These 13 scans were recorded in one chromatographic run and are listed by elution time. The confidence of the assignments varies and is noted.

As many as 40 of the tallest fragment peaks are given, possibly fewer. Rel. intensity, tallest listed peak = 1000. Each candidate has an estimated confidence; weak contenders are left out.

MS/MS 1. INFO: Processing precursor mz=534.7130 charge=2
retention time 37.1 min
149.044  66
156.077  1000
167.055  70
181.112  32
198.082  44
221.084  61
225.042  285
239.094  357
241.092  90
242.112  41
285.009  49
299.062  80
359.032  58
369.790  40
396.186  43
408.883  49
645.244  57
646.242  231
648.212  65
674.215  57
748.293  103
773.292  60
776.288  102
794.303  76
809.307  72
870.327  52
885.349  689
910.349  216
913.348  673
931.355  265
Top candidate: GTTYAEMHH + a sodium ion in place of a proton (+21.982 Da) (site open) 0.90
Fragment assignments:
ion	m/z
y1	156.08
y5	646.24
y6	809.31
y7	910.35
b6	645.24
b7	776.29
b8	913.35
b3-H2O	242.11
a7	748.29
a8	885.35

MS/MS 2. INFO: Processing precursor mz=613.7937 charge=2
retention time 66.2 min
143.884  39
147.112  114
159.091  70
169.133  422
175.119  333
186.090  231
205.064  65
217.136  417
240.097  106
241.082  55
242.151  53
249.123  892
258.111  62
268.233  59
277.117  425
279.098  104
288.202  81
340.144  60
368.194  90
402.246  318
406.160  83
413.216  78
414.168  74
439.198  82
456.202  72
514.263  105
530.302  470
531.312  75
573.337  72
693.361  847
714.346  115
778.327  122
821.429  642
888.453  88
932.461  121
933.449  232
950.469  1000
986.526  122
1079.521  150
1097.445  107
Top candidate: FEEQYQNLR 0.99
Theoretical neutral mass: 1225.5728 Da
Cleavages seen: 8 of 8
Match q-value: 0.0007
Taxon: Bdellovibrio bacteriovorus
Fragment assignments:
ion	m/z
y1	175.12
y2	288.20
y3	402.25
y4	530.30
y5	693.36
y6	821.43
y7	950.47
y8	1079.52
b2	277.12
b3	406.16
y7-H2O	932.46
y7-NH3	933.45
a2	249.12

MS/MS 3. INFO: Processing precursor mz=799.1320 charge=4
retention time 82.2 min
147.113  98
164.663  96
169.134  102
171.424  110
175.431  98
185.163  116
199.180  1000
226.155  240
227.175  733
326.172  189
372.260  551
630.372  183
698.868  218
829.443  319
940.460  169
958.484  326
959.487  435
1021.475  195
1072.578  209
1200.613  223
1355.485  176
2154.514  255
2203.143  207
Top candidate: LLVDTNGNNGEDHEGTEPVEIEAEDAAPKK at M+2 0.55
Fragment assignments:
ion	m/z
y1	147.11
y3	372.26
y8	829.44
y9	958.48
y11	1200.61
y13^2	698.87
b2	227.18
a2	199.18
PK internal	226.16
EPV internal	326.17
y9+i	959.49

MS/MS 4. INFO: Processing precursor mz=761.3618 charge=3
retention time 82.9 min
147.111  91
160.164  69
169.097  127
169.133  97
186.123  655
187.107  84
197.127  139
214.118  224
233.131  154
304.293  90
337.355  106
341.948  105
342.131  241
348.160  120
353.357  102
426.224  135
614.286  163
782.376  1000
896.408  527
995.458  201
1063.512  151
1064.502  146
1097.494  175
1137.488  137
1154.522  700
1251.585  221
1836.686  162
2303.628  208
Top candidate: VPEDVDATSVIGNSNPAGMHNR at M+2 0.90
Theoretical neutral mass: 2279.0601 Da
Cleavages seen: 7 of 21
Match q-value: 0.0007
Taxon: Bdellovibrio bacteriovorus
Fragment assignments:
ion	m/z
y3	426.22
y5	614.29
y7	782.38
y8	896.41
y10	1097.49
y11	1154.52
b2	197.13
y11-NH3	1137.49
b10-H2O	995.46
a2	169.13
PA internal	169.10
SV internal	187.11
PED internal	342.13

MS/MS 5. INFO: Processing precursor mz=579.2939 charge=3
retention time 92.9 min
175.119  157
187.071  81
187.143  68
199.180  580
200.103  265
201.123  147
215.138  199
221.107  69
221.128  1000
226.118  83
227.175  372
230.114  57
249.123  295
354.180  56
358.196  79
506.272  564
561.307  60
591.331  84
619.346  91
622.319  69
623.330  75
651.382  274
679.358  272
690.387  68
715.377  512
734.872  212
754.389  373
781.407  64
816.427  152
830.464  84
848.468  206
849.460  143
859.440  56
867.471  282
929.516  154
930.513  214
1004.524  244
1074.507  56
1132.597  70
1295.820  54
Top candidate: TFEPQQHLYMTLAR at M+1 0.99
Theoretical neutral mass: 1733.8559 Da
Cleavages seen: 8 of 13
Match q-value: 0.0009
Taxon: Bdellovibrio bacteriovorus
Fragment assignments:
ion	m/z
y1	175.12
y5	591.33
y6	754.39
y7	867.47
y8	1004.52
y9	1132.60
y11^2	679.36
b2	249.12
y7-H2O	849.46
y10-NH3^2	622.32
y12-H2O^2	734.87
a2	221.13
TL-CO internal	187.14
TL internal	215.14
PQ internal	226.12

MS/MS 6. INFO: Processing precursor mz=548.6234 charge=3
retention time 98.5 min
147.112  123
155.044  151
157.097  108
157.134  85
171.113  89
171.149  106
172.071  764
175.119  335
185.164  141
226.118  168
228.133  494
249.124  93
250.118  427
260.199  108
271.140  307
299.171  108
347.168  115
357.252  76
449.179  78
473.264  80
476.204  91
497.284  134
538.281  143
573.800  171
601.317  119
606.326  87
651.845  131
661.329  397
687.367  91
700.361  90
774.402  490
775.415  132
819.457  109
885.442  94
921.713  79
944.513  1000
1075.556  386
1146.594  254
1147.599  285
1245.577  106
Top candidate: GNVAGVAMGLIK[+57.0215]EGDR 0.75
Fragment assignments:
ion	m/z
y1	175.12
y3	347.17
y5	661.33
y8	944.51
y9	1075.56
y9^2	538.28
y10	1146.59
y10^2	573.80
y12^2	651.85
y13^2	687.37
b2	172.07
b3	271.14
b2-NH3	155.04
GV internal	157.10
VA internal	171.11
VAG internal	228.13
AGVA internal	299.17
y10+i	1147.60

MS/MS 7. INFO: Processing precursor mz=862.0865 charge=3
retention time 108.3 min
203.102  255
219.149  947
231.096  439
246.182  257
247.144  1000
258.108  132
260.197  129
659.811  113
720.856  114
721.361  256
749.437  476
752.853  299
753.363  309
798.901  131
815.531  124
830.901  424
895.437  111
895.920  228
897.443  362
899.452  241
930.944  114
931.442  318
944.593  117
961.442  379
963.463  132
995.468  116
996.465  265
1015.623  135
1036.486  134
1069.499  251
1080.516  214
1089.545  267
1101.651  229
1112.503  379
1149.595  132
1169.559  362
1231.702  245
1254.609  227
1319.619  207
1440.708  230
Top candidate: VFLSFEAEGVSVGGDKPQM[+15.9949]EVEGR at M+1 0.90
Theoretical neutral mass: 2582.2323 Da
Cleavages seen: 10 of 23
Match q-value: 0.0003
Taxon: Bdellovibrio bacteriovorus
Fragment assignments:
ion	m/z
y8	961.44
y9	1089.55
y12^2	659.81
y14^2	752.85
y16^2	830.90
y17^2	895.44
y18^2	930.94
y19^2	995.47
y21^2	1112.50
b2	247.14
y8-CH4SO	897.44
y12-CH4SO	1254.61
y14-CH4SO	1440.71
y14-CH4SO^2	720.86
y16-CH4SO^2	798.90
y19-CH4SO^2	963.46
y21-CH4SO^2	1080.52
a2	219.15
AEG internal	258.11
y14-CH4SO^2+i	721.36
y18^2+i	931.44

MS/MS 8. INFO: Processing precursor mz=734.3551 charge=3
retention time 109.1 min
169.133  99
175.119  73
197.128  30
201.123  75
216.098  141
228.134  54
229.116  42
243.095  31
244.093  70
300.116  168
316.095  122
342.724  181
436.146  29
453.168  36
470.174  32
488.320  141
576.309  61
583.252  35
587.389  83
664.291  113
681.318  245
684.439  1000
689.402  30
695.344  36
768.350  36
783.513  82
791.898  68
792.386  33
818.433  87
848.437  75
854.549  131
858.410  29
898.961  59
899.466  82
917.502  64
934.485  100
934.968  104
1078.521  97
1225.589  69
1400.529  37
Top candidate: EGM[+15.9949]ATIYNENGEAVPVTVLR + a sodium ion in place of a proton (+21.982 Da) (site open) 0.90
Taxon: Bdellovibrio bacteriovorus
Fragment assignments:
ion	m/z
y1	175.12
y4	488.32
y5	587.39
y6	684.44
y6^2	342.72
y7	783.51
y8	854.55
y14^2	791.90
y15^2	848.44
y16^2	898.96
y17^2	934.49
b3-H2O	316.10
b13-H2O	1400.53
VP-CO internal	169.13
VP internal	197.13
VT internal	201.12
y16^2+i	899.47

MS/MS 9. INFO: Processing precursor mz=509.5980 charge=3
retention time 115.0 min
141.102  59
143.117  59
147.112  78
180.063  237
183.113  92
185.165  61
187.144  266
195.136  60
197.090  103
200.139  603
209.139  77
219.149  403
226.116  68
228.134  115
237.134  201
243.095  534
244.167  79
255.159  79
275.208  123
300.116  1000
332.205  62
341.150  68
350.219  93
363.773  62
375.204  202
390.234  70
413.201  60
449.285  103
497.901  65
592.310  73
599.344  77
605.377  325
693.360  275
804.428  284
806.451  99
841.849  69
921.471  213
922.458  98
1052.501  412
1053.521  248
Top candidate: NLFVMDLTMADKK at M+1 0.99
Theoretical neutral mass: 1524.7680 Da
Cleavages seen: 10 of 12
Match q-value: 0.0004
Taxon: Bdellovibrio bacteriovorus
Fragment assignments:
ion	m/z
y1	147.11
y2	275.21
y3	390.23
y5	592.31
y6	693.36
y7	806.45
y8	921.47
y9	1052.50
b2	228.13
b3	375.20
a2	200.14

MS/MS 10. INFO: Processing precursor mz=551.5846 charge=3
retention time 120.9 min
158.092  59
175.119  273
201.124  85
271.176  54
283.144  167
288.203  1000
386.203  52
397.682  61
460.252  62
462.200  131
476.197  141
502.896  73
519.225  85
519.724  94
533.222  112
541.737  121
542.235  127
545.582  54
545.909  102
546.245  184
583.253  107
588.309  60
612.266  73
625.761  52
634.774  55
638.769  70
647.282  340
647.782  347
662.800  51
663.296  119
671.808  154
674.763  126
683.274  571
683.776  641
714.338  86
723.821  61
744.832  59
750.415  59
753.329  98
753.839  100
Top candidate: FYNLVFENQGDLR, carrying a calcium ion in place of two protons (+37.947 Da) at an undetermined site 0.90
Fragment assignments:
ion	m/z
y1	175.12
y2	288.20
y4	460.25
y5	588.31
y11^2	671.81
y1-NH3	158.09
y2-NH3	271.18
y3-NH3	386.20
y11-H2O^2	662.80
y11-NH3^2	663.30
y12-NH3^2	744.83
a2	283.14
precursor-H2O^3	545.58
precursor-NH3^3	545.91
precursor-NH3^3+i	546.25

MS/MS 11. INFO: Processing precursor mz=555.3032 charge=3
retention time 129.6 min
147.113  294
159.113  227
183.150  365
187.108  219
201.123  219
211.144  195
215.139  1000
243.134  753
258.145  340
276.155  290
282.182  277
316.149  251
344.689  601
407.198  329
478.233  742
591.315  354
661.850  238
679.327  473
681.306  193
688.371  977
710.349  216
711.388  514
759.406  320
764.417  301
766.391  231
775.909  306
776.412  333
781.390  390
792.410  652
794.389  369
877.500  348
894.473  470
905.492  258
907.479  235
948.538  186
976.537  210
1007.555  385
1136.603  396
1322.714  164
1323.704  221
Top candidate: IEVSVELIAPIAMEK + a sodium ion in place of a proton (+21.982 Da) (site open) 0.90
Taxon: Bdellovibrio bacteriovorus
Fragment assignments:
ion	m/z
y1	147.11
y2	276.16
y3	407.20
y4	478.23
y5	591.32
y6	688.37
y6^2	344.69
y7	759.41
y10	1136.60
y12^2	661.85
y13^2	711.39
y14^2	775.91
b2	243.13
b6	679.33
b7	792.41
b8	905.49
b9	976.54
y2-H2O	258.15
a2	215.14
a7	764.42
a8	877.50
a9	948.54
VS-CO internal	159.11
PI-CO internal	183.15
VS internal	187.11
PI internal	211.14
IAP internal	282.18
EVS internal	316.15
y14^2+i	776.41

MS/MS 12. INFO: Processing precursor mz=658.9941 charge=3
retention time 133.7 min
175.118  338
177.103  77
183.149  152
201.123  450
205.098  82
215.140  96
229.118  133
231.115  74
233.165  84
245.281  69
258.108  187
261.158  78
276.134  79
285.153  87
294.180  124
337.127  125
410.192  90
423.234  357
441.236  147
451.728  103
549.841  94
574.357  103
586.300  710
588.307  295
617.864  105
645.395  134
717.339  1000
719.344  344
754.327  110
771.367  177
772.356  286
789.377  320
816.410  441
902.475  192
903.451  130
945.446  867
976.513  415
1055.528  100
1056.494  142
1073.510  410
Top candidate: PLTEFSNIQEVMYTFR 0.99
Theoretical neutral mass: 1973.9557 Da
Cleavages seen: 10 of 15
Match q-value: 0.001
Taxon: Bdellovibrio bacteriovorus
Fragment assignments:
ion	m/z
y1	175.12
y3	423.23
y4	586.30
y5	717.34
y6	816.41
y7	945.45
y8	1073.51
b4	441.24
b5	588.31
b7	789.38
b8	902.48
y8-NH3	1056.49
b3-H2O	294.18
b7-H2O	771.37
b7-NH3	772.36
a2	183.15
EV-CO internal	201.12
LT internal	215.14
EV internal	229.12
VM internal	231.12
QE internal	258.11

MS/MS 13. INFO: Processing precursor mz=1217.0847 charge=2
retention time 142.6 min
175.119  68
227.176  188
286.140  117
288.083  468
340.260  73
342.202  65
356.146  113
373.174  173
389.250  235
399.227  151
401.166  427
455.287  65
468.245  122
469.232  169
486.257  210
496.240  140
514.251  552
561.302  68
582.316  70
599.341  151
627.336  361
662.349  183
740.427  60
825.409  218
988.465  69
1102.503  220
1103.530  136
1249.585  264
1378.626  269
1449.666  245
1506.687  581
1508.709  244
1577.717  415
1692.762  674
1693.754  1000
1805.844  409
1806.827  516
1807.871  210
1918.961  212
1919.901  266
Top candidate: DGDLLLIDAGAEFNYYTGDITR at M+1 0.99
Theoretical neutral mass: 2431.1543 Da
Cleavages seen: 17 of 21
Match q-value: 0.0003
Taxon: Bdellovibrio bacteriovorus
Fragment assignments:
ion	m/z
y1	175.12
y3	389.25
y5	561.30
y6	662.35
y7	825.41
y8	988.47
y9	1102.50
y10	1249.59
y11	1378.63
y12	1449.67
y13	1506.69
y14	1577.72
y15	1692.76
y16	1805.84
b3	288.08
b4	401.17
b5	514.25
b6	627.34
b7	740.43
b5-H2O	496.24
a4	373.17
a5	486.26
a6	599.34
LL internal	227.18
GDL internal	286.14
LLL internal	340.26
DLL internal	342.20
GDLL internal	399.23
DLLL internal	455.29
y15+i	1693.75

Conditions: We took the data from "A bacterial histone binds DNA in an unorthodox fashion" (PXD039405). Enzyme: trypsin. Fragmentation was done with HCD.